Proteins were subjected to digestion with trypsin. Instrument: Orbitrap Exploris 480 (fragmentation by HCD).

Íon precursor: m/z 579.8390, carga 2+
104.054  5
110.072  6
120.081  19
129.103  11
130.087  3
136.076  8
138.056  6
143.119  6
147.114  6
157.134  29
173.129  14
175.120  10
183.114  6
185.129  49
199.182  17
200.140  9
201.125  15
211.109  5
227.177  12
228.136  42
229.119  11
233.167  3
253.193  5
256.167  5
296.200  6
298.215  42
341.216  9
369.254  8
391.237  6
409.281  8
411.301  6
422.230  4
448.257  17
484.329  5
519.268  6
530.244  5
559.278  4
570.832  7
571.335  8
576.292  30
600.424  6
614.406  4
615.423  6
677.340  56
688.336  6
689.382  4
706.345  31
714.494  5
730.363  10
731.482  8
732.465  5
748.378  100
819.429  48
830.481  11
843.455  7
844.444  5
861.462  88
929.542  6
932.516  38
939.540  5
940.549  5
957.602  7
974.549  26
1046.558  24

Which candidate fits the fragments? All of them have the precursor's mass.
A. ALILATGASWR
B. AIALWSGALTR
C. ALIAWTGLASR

A, that is, ALILATGASWR. Matched b and y ions stand at 10 for A, 5 for B and 6 for C.

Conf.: high
Ions assigned:
y1	175.120
y4	519.268
y5	576.292
y6	677.340
y7	748.378
y8	861.462
y9	974.549
b2	185.129
b3	298.215
b4	411.301
y7-H2O	730.363
y8-H2O	843.455
y8-H2O++	422.230
a2	157.134
precursor-H2O++	570.832
int(LI-CO)	199.182
int(LI)	227.177
precursor-H2O++ isotope	571.335